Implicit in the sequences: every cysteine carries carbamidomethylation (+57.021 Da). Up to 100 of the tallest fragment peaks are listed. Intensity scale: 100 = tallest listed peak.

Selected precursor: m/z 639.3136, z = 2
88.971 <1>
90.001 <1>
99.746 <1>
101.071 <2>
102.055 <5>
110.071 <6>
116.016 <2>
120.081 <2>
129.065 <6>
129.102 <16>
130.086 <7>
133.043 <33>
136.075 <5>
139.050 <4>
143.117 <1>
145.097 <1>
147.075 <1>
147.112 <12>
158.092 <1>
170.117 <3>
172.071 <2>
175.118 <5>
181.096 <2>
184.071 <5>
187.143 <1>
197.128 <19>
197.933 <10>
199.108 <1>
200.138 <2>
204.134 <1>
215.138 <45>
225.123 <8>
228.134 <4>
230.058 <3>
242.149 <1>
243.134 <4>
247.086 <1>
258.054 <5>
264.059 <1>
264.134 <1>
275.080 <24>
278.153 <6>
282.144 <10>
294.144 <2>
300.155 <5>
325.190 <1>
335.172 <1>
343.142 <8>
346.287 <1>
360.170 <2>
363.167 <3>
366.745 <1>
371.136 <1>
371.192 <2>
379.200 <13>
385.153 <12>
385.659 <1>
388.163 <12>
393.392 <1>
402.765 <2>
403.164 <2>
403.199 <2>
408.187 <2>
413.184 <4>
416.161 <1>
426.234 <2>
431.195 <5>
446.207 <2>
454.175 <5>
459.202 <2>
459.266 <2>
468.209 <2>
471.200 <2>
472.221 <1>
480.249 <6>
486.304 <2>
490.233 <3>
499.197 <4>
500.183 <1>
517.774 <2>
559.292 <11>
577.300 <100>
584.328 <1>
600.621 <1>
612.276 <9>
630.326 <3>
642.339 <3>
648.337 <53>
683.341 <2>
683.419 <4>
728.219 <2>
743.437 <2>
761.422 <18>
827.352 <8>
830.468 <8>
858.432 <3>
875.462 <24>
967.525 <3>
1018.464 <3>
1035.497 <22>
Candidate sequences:
1. EICNLAPTTMK, 0.99
PTMs: only the fixed ones
Elemental formula: C53H92N14O18S2
Theoretical neutral mass: 1276.6155 Da
Error: -2.3 ppm
Explained intensity: 73%
Source protein: Actin (A0A3Q0KUT3)
Protein positions: 317-327
Species: Schistosoma mansoni
Precursor neutral mass: 1276.613 Da
Order not fixed by the main ion series: E1-I2
Identified fragments:
* 102.06 = a1
* 129.10 = y1-H2O
* 130.09 = y1-NH3
* 133.04 = immonium C(cam)
* 147.11 = y1
* 181.10 = internal PT-H2O
* 199.11 = internal PT
* 200.14 = internal NL-CO
* 215.14 = a2
* 225.12 = b2-H2O
* 228.13 = internal NL
* 243.13 = b2
* 247.09 = internal CN-CO
* 275.08 = internal CN
* 278.15 = y2
* 282.14 = internal PTT-H2O
* 300.16 = internal PTT
* 371.19 = internal APTT
* 379.20 = y3
* 385.15 = b3-H2O
* 388.16 = internal ICN
* 403.16 = b3
* 431.20 = internal PTTM
* 459.20 = internal CNLA
* 480.25 = y4
* 499.20 = b4-H2O
* 500.18 = b4-NH3
* 559.29 = y5-H2O
* 577.30 = y5
* 612.28 = b5-H2O
* 630.33 = y6-H2O
* 648.34 = y6
* 761.42 = y7
* 858.43 = y8-NH3
* 875.46 = y8
* 1018.46 = y9-NH3
* 1035.50 = y9

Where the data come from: Taxon: Schistosoma mansoni. Sample details: material: esophageal fragment of adult worm; time: adult, 45 days after mouse infection. Digestion was done with trypsin. Measurements were performed with Q Exactive HF as the instrument.